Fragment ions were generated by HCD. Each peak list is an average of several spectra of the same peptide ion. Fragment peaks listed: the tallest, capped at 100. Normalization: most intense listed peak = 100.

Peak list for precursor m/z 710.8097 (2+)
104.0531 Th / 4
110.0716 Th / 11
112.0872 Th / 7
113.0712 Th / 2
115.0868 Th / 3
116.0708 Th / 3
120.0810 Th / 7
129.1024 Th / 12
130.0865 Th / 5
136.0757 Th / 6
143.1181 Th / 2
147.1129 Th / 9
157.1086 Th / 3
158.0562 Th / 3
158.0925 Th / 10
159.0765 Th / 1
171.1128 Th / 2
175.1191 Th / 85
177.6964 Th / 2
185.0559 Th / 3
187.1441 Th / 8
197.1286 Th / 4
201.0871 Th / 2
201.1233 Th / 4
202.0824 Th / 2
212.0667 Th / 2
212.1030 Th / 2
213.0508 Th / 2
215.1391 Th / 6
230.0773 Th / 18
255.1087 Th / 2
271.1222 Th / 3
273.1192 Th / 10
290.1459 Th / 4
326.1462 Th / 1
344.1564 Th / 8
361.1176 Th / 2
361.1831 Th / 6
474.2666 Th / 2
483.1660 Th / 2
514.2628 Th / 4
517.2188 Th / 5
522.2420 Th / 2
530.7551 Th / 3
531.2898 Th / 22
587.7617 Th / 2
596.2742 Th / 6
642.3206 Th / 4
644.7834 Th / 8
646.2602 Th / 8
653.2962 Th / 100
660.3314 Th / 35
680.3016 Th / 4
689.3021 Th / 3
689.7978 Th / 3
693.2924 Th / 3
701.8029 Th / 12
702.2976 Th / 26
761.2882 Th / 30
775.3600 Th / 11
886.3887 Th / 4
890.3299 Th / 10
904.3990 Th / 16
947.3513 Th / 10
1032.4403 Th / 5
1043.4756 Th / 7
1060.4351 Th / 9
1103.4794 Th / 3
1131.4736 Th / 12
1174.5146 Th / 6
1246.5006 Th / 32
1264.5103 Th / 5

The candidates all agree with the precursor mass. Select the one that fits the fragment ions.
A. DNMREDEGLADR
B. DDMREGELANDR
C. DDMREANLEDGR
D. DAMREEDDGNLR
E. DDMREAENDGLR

A
b and y ions matched: 21 for A, 5 for B, 3 for C, 5 for D and 3 for E.

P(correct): 99%
Explained peaks: M immonium = 104.05 | R-17 immonium = 112.09 | GL-28 internal = 143.12 | y1-18 = 157.11 | y1-17 = 158.09 | GL internal = 171.11 | y1 = 175.12 | a2 = 202.08 | b2-18 = 212.07 | b2-17 = 213.05 | b2 = 230.08 | y2-17 = 273.12 | y2 = 290.15 | y3-17 = 344.16 | b3 = 361.12 | y3 = 361.18 | y4 = 474.27 | y5-17 = 514.26 | b4 = 517.22 | y9-17(2+) = 522.24 | y9(2+) = 530.76 | y5 = 531.29 | y10-17(2+) = 587.76 | y10(2+) = 596.27 | y6-18 = 642.32 | y11-17(2+) = 644.78 | b5 = 646.26 | y11(2+) = 653.30 | y6 = 660.33 | precursor-18(2+) = 701.80 | precursor-17(2+) = 702.30 | b6 = 761.29 | y7 = 775.36 | y8-18 = 886.39 | b7 = 890.33 | y8 = 904.40 | b8 = 947.35 | a9 = 1032.44 | y9-17 = 1043.48 | b9 = 1060.44 | a10 = 1103.48 | b10 = 1131.47 | y10-17 = 1174.51 | b11 = 1246.50